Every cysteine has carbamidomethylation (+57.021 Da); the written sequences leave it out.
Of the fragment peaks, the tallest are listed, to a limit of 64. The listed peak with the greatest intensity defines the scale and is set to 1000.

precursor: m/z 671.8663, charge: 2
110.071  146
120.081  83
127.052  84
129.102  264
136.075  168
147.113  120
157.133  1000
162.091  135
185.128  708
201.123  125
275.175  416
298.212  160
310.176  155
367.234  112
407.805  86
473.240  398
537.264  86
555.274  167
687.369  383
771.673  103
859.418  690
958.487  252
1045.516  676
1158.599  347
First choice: AIISVGDTIYYK
ID confidence: 99%
Mods: none
Error: +0.0 ppm
Matched intensity: 81%
Backbone bonds with an ion: 8 of 11
Protein: General secretory pathway protein D (NAMH_1263, B9L5L8)
Precursor neutral mass: 1341.718 Da
Peaks accounted for: y1 +K 147.113, y2 +Y 310.176, y3 +Y 473.240, y5 +TI 687.369, y7 +GD 859.418, y8 +V 958.487, y9 +S 1045.516, y10 +I 1158.599, b2 +AI 185.128, b3 +I 298.212, y1-H2O 129.102, b4-H2O 367.234, a2 157.133, int(IS) 201.123, imm Y 136.075

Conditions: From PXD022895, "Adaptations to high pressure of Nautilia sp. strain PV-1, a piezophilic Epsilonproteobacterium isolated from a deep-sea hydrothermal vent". Source species: Nautilia sp. PV-1. Digested with trypsin. The spectra were recorded on Q Exactive HF.